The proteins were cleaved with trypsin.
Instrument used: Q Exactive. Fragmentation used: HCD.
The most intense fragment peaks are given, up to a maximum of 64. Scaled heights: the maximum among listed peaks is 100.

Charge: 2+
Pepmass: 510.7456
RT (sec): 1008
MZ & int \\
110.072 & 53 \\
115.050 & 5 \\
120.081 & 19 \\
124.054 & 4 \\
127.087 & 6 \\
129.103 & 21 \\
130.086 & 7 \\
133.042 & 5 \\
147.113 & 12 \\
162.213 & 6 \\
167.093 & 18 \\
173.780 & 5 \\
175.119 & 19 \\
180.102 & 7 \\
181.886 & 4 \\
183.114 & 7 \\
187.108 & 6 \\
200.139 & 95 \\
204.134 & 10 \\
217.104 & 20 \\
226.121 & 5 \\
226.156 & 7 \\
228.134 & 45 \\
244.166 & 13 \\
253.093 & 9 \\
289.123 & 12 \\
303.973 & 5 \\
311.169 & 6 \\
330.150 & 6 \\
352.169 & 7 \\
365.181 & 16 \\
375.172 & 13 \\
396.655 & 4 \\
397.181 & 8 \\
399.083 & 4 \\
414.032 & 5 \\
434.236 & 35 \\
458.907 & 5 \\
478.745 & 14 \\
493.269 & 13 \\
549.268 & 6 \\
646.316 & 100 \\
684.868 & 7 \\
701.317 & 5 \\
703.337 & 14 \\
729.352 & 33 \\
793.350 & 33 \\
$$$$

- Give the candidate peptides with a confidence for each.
  1. (cam)-GLM(ox)PDGTTR - 85%

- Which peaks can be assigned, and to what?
  115.05 = b1, 175.12 = y1, 200.14 = a2, 228.13 = b2, 311.17 = b3-CH4SO, 365.18 = y7-CH4SO(2+), 375.17 = b3, 397.18 = y7(2+), 434.24 = y4, 478.75 = precursor-CH4SO(2+), 549.27 = y5, 646.32 = y6, 729.35 = y7-CH4SO, 793.35 = y7

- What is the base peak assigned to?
  The peak at m/z 646.316 belongs to y6, i.e. the last 6 residues (PDGTTR), charge 1+.

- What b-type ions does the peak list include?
  b1, b2 and b3.